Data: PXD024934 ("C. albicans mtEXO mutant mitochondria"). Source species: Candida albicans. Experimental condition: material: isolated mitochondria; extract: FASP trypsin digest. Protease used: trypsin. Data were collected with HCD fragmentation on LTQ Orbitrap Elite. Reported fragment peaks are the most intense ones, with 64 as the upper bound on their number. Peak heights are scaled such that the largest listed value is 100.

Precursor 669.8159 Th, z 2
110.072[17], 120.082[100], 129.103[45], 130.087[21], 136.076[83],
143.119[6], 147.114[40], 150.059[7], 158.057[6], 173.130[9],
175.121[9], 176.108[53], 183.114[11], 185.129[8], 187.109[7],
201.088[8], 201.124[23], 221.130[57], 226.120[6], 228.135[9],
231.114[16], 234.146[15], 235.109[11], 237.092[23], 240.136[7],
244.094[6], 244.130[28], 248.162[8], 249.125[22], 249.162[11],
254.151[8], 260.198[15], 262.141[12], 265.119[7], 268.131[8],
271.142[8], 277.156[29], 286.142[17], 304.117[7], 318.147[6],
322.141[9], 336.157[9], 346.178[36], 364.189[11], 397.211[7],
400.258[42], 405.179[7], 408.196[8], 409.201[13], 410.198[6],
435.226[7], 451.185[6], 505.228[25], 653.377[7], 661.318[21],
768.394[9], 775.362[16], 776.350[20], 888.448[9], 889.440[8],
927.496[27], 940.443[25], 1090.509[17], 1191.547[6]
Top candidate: FTSDLNGVNEDK [99%]
PTMs: none; Monoisotopic mass: 1337.6099 Da; Precursor mass error: +5.5 ppm; Backbone bonds with an ion: 9 of 11; Protein: Uncharacterized protein (CAALFM_C502590CA, A0A1D8PNG7); Location: 610-621; Taxon: Candida albicans; Order not fixed by the main ion series: G7-V8, N9-E10
Identified fragments:
mz,ion
120.082,imm F
129.103,y1-H2O
130.087,y1-NH3
147.114,y1
221.130,a2
231.114,b2-H2O
244.130,y2-H2O
249.125,b2
262.141,y2
271.142,int. NGV
304.117,int. TSD
318.147,b3-H2O
336.157,b3
451.185,b4
505.228,y4
661.318,y6
775.362,y7
888.448,y8
1090.509,y10
1191.547,y11